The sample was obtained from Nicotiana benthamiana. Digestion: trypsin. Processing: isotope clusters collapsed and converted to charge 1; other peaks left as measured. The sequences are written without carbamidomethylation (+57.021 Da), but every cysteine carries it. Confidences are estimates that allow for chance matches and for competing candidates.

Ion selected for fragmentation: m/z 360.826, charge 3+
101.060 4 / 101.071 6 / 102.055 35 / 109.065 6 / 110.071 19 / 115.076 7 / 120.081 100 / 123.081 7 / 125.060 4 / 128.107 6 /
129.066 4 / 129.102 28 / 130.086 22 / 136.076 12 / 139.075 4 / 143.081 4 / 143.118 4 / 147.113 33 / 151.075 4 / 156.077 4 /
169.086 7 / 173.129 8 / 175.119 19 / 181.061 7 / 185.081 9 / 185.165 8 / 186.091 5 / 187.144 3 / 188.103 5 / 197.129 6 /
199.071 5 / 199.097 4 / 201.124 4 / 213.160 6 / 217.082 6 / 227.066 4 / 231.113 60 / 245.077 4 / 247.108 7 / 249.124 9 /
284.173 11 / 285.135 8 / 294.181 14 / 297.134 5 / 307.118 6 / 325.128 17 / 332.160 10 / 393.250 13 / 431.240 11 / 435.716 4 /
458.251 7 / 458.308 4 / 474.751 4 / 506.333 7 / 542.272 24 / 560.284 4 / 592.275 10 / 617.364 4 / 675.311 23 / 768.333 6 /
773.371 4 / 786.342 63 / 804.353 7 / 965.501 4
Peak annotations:
| m/z | ion |
|---|---|
| 147.113 | y1 +K |
| 284.173 | y2 +H |
| 431.240 | y3 +F |
| 560.284 | y4 +E |
| 675.311 | y5 +D |
| 804.353 | y6 +E |
| 129.102 | y1-H2O |
| 130.086 | y1-NH3 |
| 542.272 | y4-H2O |
| 786.342 | y6-H2O |
| 102.055 | a1 |
| 249.124 | a2 |
| 217.082 | int ED-CO |
| 227.066 | int ED-H2O |
| 245.077 | int ED |
| 285.135 | int FH |
| 110.071 | imm. H |
| 120.081 | imm. F |
Candidates: {"EFEDEFHK": 0.99}
Modified residues: none
Elemental formula: C49H65N11O17
Intensity explained: 53%
Bonds covered: 6 of 7
Precursor neutral mass: 1079.456 Da